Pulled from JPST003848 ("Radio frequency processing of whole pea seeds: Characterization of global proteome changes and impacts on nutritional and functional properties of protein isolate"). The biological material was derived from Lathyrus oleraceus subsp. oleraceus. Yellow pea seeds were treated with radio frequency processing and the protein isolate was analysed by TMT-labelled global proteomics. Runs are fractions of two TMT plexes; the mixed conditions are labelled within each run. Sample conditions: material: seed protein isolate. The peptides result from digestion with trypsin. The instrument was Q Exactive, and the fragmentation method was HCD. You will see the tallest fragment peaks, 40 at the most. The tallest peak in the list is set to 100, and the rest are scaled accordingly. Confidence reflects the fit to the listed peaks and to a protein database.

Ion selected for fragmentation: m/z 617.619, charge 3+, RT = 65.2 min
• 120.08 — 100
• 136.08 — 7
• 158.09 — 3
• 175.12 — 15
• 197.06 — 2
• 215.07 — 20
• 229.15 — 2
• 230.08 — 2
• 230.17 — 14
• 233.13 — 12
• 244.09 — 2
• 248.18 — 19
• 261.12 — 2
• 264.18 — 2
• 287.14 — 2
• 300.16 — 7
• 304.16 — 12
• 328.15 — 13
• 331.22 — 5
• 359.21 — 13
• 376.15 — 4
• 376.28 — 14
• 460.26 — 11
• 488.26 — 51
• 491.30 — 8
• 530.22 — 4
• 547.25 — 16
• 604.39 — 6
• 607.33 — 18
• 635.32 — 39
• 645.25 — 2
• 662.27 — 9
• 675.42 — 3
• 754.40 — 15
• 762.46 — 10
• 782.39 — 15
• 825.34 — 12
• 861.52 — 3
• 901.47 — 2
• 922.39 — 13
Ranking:
1) (+229.16)-EEFFFPYDNEER (near certain)
Modifications: a TMT 6/10/11-plex tag on the N-terminus | Chemical formula: C83[13C]4H116N17[15N]O27 | Calculated monoisotopic mass: 1849.8362 Da | Cleavages seen: 10 of 11 | Protein match: p54 protein (p54, O49927) | Residues: 463-474 | Organism: Pisum sativum | Observed mass: 1849.835 Da | Order not fixed by the main ion series: N9-E10
Fragment annotation: y1 175.12 | y2 304.16 | y4 547.25 | y5 662.27 | y6 825.34 | y7 922.39 | b1 359.21 | b2 488.26 | b3 635.32 | b4 782.39 | y1-NH3 158.09 | y2-NH3 287.14 | y4-NH3 530.22 | y5-NH3 645.25 | a1 331.22 | a2 460.26 | a3 607.33 | a4 754.40 | internal DN 230.08 | internal PY-CO 233.13 | internal NE 244.09 | internal PY 261.12 | internal PYD 376.15 | immonium F 120.08 | immonium Y 136.08 | whole tag 230.17